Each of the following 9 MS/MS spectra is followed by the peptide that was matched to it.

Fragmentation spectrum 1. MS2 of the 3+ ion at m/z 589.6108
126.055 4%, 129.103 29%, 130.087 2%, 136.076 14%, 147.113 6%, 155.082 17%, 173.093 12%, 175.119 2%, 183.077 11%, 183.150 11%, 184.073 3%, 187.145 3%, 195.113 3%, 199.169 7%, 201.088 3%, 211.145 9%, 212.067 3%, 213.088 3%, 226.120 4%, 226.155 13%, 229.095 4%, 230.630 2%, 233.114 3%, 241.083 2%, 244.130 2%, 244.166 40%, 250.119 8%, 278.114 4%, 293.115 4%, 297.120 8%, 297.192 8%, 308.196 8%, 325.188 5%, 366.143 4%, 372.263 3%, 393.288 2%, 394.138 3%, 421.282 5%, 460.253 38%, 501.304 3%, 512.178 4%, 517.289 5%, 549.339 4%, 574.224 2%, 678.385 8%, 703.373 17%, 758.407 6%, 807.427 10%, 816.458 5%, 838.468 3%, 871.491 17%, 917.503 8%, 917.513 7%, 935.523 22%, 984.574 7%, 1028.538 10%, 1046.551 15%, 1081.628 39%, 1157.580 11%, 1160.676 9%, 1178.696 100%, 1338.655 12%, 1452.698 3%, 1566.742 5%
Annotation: 175.119 is y1 +R, 460.253 is y4 +PTS, 230.630 is y4++, 703.373 is y6 +DK, 816.458 is y7 +L, 917.503 is y8 +T, 1046.551 is y9 +E, 1338.655 is y11 +YE, 1452.698 is y12 +N, 1566.742 is y13 +N, 201.088 is b2 +EA, 1028.538 is y9-H2O, 1157.580 is y10-H2O, 183.077 is b2-H2O, 297.120 is b3-H2O, 574.224 is b5-H2O, 173.093 is a2, 136.076 is imm Y
Likeliest peptide: EANNYEETLDKPTSR
Match confidence: very strong, 99%
Calculated monoisotopic mass: 1765.8119 Da
Cleavages seen: 9 of 14
Order taken from the database: E1-A2, Y5-E6, D10-K11, P12-S14

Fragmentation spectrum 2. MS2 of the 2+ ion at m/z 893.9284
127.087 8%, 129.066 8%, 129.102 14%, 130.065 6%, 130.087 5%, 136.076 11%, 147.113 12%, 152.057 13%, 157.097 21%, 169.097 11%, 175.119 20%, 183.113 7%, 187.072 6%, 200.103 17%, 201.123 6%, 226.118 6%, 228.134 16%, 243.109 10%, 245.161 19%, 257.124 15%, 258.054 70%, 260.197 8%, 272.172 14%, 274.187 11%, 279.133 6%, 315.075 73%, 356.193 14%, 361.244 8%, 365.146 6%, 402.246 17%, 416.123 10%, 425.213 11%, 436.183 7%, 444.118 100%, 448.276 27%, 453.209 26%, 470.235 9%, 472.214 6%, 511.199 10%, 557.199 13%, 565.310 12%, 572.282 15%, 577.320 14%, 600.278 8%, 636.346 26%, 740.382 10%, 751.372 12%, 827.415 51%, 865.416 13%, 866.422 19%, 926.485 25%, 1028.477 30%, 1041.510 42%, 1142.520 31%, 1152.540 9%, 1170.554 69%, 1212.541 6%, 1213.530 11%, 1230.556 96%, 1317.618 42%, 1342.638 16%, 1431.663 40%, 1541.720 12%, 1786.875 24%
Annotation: 147.113 is y1 +K, 260.197 is y2 +L, 361.244 is y3 +T, 448.276 is y4 +S, 577.320 is y5 +E, 740.382 is y6 +Y, 827.415 is y7 +S, 926.485 is y8 +V, 1041.510 is y9 +D, 1170.554 is y10 +E, 1317.618 is y11 +F, 1431.663 is y12 +N, 157.097 is b2 +VG, 228.134 is b3 +A, 356.193 is b4 +Q, 470.235 is b5 +N, 130.087 is y1-NH3, 1152.540 is y10-H2O, 1541.720 is y13-H2O, 453.209 is b5-NH3, 600.278 is b6-NH3, 129.102 is a2, 257.124 is int(GAQ), 136.076 is imm Y
Likeliest peptide: VGAQNFEDVSYESTLK
Match confidence: very strong, 99%
Calculated monoisotopic mass: 1785.8421 Da
Cleavages seen: 14 of 15
Order taken from the database: V1-G2

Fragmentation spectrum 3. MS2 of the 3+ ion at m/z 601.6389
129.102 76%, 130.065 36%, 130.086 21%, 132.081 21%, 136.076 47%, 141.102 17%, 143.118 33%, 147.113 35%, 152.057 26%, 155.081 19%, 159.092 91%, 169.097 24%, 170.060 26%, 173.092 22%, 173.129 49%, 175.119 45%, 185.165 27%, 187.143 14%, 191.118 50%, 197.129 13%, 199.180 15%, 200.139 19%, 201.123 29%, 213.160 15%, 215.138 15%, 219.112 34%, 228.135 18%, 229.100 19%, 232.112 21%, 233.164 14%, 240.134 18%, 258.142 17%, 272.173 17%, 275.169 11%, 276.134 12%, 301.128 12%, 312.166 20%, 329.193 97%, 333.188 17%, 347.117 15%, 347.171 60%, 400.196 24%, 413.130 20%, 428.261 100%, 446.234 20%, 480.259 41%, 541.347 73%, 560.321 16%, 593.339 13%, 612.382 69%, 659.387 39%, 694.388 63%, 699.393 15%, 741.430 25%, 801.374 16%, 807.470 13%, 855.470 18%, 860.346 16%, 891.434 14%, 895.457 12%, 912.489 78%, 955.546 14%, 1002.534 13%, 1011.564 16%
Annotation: 175.119 is y1 +R, 272.173 is y2 +P, 329.193 is y3 +G, 428.261 is y4 +V, 541.347 is y5 +L, 612.382 is y6 +A, 741.430 is y7 +E, 855.470 is y8 +N, 912.489 is y9 +G, 1011.564 is y10 +V, 219.112 is b2 +AF, 347.171 is b3 +Q, 446.234 is b4 +V, 312.166 is y3-NH3, 895.457 is y9-NH3, 191.118 is a2, 155.081 is int(GP), 185.165 is int(LV-CO), 200.139 is int(QV-CO), 213.160 is int(LV), 228.135 is int(QV), 276.134 is int(FQ), 347.117 is int(WC[+57.0215]), 159.092 is imm W
Likeliest peptide: AFQVWC[+57.0215]VGNEALVGPR
Match confidence: very strong, 99%
Calculated monoisotopic mass: 1801.8934 Da
Cleavages seen: 13 of 15
Order taken from the database: A1-F2, W5-C6

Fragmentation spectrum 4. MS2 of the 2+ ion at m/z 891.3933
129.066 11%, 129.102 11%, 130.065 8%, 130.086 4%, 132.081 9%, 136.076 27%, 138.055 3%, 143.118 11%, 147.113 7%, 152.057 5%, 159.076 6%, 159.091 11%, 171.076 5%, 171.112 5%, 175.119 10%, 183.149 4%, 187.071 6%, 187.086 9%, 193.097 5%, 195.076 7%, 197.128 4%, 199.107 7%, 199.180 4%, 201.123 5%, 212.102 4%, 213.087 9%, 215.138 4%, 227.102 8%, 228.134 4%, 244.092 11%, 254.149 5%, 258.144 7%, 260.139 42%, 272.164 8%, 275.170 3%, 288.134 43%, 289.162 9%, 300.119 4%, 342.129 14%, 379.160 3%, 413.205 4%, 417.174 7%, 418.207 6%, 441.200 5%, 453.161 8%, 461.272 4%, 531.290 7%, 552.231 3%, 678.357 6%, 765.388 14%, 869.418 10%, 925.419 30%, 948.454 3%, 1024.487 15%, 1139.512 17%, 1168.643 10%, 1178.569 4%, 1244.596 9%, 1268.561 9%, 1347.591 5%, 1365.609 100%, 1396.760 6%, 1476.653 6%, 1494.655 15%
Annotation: 175.119 is y1 +R, 289.162 is y2 +N, 418.207 is y3 +E, 531.290 is y4 +L, 678.357 is y5 +F, 765.388 is y6 +S, 925.419 is y7 +C[+57.0215], 1024.487 is y8 +V, 1139.512 is y9 +D, 1268.561 is y10 +E, 1365.609 is y11 +P, 1494.655 is y12 +E, 288.134 is b2 +TW, 417.174 is b3 +E, 1347.591 is y11-H2O, 1476.653 is y12-H2O, 260.139 is a2, 199.107 is int(EP-CO), 227.102 is int(EP), 244.092 is int(EN), 342.129 is int(PED), 441.200 is int(PEDV), 159.091 is imm W
Likeliest peptide: TWEPEDVC[+57.0215]SFLENR
Match confidence: very strong, 99%
Calculated monoisotopic mass: 1780.7726 Da
Cleavages seen: 12 of 13
Order taken from the database: T1-W2

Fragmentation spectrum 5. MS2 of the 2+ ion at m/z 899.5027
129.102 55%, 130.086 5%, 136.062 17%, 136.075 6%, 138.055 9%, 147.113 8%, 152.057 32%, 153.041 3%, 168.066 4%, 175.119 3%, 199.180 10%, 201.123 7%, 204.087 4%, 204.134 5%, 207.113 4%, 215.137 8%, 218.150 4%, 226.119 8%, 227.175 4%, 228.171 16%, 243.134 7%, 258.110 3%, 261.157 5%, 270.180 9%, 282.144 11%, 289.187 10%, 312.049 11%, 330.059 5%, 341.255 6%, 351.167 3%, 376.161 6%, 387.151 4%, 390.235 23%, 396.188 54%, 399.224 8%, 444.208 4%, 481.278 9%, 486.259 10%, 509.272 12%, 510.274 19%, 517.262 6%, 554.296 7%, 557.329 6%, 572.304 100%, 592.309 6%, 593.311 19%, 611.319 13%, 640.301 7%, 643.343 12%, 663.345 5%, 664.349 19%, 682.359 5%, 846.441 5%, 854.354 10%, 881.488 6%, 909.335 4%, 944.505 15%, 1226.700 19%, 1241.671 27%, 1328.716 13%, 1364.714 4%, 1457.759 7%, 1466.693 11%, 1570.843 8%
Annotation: 147.113 is y1 +K, 204.134 is y2 +G, 572.304 is y6, 643.343 is y7 +A, 944.505 is y10 +STL, 1241.671 is y13 +PTV, 1328.716 is y14 +S, 1457.759 is y15 +E, 1570.843 is y16 +L, 228.171 is b2 +VK, 341.255 is b3 +L, 557.329 is b5 +ES, 1226.700 is b12, 129.102 is y1-H2O, 130.086 is y1-NH3, 554.296 is y6-H2O, 282.144 is int(PPS), 486.259 is int(PTVST)
Likeliest peptide: VKLESPTVSTLAPPSSGK
Match confidence: very strong, 99%
Calculated monoisotopic mass: 1796.9884 Da
Cleavages seen: 9 of 17
Order taken from the database: V1-K2, P6-V8, S9-L11, P13-S16

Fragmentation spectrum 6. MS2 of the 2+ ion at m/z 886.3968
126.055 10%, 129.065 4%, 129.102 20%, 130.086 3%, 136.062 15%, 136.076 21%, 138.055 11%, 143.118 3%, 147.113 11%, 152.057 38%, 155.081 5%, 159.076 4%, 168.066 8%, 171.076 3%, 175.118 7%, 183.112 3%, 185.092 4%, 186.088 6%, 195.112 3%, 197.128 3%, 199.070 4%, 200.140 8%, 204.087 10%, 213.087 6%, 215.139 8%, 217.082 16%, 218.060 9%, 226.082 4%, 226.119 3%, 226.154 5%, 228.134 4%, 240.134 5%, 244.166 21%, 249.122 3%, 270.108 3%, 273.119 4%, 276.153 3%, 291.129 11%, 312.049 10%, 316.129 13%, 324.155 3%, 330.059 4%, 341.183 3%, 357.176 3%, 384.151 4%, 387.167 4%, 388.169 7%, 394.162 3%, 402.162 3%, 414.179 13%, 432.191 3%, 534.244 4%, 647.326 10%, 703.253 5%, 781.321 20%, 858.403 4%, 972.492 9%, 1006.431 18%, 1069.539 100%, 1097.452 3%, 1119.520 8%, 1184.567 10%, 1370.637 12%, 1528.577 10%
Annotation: 147.113 is y1 +K, 276.153 is y2 +E, 534.244 is y4 +EE, 647.326 is y5 +L, 972.492 is y8 +PEV, 1069.539 is y9 +P, 1184.567 is y10 +D, 1370.637 is y12 +GE, 217.082 is b2 +TD, 402.162 is b4 +GQ, 703.253 is b7 +GED, 129.102 is y1-H2O, 130.086 is y1-NH3, 388.169 is y3-NH3, 858.403 is y7-NH3, 199.070 is b2-H2O, 384.151 is b4-H2O, 324.155 is int(PPE)
Likeliest peptide: TDGQGEDPPEVLEEEK
Match confidence: very strong, 99%
Calculated monoisotopic mass: 1770.7796 Da
Cleavages seen: 9 of 15
Order taken from the database: T1-D2, G3-Q4, G5-E6, P9-V11

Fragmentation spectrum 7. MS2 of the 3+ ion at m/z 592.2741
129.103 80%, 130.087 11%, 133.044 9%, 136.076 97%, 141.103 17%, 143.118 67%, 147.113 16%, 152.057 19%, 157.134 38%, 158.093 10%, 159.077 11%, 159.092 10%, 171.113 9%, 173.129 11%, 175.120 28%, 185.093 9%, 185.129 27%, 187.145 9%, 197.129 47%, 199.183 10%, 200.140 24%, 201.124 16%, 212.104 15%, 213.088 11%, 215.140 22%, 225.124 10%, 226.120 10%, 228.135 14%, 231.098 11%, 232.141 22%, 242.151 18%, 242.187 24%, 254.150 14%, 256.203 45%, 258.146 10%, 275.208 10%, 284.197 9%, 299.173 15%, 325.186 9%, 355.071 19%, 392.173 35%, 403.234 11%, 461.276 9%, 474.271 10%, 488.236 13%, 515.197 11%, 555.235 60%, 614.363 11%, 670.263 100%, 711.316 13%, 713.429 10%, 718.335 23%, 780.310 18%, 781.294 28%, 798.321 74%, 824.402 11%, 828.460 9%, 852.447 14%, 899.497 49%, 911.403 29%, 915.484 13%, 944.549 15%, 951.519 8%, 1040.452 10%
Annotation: 175.120 is y1 +R, 232.141 is y2 +G, 392.173 is y3 +C[+57.0215], 555.235 is y4 +Y, 670.263 is y5 +D, 798.321 is y6 +Q, 911.403 is y7 +L, 1040.452 is y8 +E, 185.129 is b2 +LA, 158.093 is y1-NH3, 780.310 is y6-H2O, 781.294 is y6-NH3, 254.150 is b3-H2O, 325.186 is b4-H2O, 157.134 is a2, 159.077 is int(AS), 213.088 is int(TE-H2O), 231.098 is int(TE), 242.151 is int(LQ), 133.044 is imm C(cam), 136.076 is imm Y
Likeliest peptide: LASAYGATELQDYC[+57.0215]GR
Match confidence: very strong, 99%
Calculated monoisotopic mass: 1773.7992 Da
Cleavages seen: 9 of 15
Order taken from the database: L1-A2, S3-T8

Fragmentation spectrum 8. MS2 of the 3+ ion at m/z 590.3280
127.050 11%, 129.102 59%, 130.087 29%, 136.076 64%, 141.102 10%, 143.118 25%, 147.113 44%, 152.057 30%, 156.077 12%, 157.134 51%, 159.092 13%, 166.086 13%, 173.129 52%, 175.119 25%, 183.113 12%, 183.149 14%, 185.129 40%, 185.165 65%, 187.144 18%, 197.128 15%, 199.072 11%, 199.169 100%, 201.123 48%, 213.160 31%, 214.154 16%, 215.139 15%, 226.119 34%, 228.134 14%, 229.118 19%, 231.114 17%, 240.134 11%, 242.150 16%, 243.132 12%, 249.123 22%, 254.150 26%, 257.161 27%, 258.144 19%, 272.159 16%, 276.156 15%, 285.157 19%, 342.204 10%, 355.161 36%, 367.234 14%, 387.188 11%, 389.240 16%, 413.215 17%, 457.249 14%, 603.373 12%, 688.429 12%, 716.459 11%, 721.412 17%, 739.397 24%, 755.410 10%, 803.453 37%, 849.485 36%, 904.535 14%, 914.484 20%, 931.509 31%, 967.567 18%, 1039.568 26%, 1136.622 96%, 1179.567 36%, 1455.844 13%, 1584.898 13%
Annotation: 147.113 is y1 +K, 276.156 is y2 +E, 389.240 is y3 +L, 688.429 is y6 +VSL, 803.453 is y7 +D, 931.509 is y8 +Q, 185.129 is b2 +IA, 272.159 is b3 +S, 739.397 is b7, 129.102 is y1-H2O, 130.087 is y1-NH3, 258.144 is y2-H2O, 914.484 is y8-NH3, 457.249 is y8-H2O++, 254.150 is b3-H2O, 367.234 is b4-H2O, 157.134 is a2, 355.161 is int(PQE)
Likeliest peptide: IASLPQEVQDVSLLEK
Match confidence: very strong, 99%
Calculated monoisotopic mass: 1767.9618 Da
Cleavages seen: 9 of 15
Order taken from the database: I1-A2, L4-E7, V11-L13

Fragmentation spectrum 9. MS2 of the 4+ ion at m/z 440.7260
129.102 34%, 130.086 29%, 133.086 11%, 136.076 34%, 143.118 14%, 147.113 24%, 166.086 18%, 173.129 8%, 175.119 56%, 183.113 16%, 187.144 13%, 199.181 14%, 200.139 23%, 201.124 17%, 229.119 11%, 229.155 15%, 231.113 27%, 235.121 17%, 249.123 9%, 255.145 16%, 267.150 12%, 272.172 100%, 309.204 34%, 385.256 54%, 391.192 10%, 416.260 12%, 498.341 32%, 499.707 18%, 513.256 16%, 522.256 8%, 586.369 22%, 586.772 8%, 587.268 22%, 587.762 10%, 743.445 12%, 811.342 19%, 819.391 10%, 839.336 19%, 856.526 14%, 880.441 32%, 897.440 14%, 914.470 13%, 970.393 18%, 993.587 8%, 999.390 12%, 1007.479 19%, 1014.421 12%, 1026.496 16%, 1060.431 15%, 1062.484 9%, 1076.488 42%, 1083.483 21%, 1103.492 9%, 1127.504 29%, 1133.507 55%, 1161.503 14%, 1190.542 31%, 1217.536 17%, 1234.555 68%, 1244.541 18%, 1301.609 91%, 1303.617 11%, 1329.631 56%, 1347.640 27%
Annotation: 175.119 is y1 +R, 272.172 is y2 +P, 385.256 is y3 +L, 498.341 is y4 +I, 587.268 is b5, 1014.421 is b9, 255.145 is y2-NH3, 1244.541 is b11-H2O, 880.441 is precursor++
Likeliest peptide: IQNAC[+57.0215]DPNTTFILPR
Match confidence: strong, 90%
Calculated monoisotopic mass: 1758.8723 Da
Cleavages seen: 6 of 14
Order taken from the database: I1-C5, D6-T9, T10-F11

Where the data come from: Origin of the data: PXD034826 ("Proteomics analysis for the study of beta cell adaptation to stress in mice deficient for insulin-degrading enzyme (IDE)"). The sample was obtained from Mus musculus. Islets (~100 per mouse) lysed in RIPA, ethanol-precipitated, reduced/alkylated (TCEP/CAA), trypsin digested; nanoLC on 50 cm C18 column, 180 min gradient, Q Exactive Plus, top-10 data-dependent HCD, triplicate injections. The proteins were cleaved with trypsin. These are deconvoluted peaks, so an ion of higher charge, the precursor included, can appear at its 1+ m/z.